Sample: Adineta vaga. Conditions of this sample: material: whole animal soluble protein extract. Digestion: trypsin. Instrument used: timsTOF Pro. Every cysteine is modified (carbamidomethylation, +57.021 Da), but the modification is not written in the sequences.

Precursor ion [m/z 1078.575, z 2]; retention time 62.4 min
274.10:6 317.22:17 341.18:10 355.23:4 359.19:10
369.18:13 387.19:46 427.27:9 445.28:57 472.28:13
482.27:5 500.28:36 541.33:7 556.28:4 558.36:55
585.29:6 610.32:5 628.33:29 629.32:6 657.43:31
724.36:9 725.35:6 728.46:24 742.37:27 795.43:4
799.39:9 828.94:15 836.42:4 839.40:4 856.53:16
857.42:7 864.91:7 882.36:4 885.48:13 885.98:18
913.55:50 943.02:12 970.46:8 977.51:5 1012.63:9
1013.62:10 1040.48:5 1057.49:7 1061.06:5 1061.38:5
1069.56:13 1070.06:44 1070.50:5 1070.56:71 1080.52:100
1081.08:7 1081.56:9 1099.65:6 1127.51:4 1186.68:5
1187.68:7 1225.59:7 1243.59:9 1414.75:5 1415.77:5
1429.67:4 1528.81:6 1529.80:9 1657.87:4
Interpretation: none found
Neutral mass: 2155.135 Da